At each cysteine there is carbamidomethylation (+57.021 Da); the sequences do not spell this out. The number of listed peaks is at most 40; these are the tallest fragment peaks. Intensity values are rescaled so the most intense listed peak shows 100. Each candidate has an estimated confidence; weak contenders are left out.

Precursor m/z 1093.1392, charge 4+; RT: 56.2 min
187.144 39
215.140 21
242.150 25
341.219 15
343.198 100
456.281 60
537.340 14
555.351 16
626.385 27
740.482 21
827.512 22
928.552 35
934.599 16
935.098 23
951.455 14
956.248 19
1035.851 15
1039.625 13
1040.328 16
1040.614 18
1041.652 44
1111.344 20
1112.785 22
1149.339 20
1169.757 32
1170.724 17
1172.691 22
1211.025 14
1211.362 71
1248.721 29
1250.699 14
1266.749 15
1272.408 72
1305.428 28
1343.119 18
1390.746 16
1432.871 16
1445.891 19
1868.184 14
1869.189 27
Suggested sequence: TLQLVALDADTINHPAQLSKTSLAPIIVYIKITSPKVLQR
Posterior probability: 0.90
Next best: nothing close
PTMs: none; Chemical formula: C199H338N52O57; Calculated mass: 4368.5148 Da; Error: +2.9 ppm; Bond coverage: 15 of 39; Organism: Homo sapiens; Neutral mass: 4368.528 Da
Peak identities: a2 187.14; b2 215.14; int LQ 242.15; int QLV 341.22; b3 343.20; b4 456.28; b5-H2O 537.34; b5 555.35; b6 626.39; y6 740.48; y7 827.51; y8 928.55; y16 2+ 934.60; y16 2+ isotope 935.10; y9 1041.65; y10 1169.76; y32 3+ 1172.69; y33 3+ 1211.03; y34 3+ 1248.72; y35 3+ 1272.41; y36 3+ 1305.43; y37 3+ 1343.12; y26 2+ 1432.87; y12 1445.89; y16 1868.18; y16 isotope 1869.19

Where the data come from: The sample comes from Homo sapiens. The protein sample was treated with trypsin for digestion. Precursor fragmentation: HCD.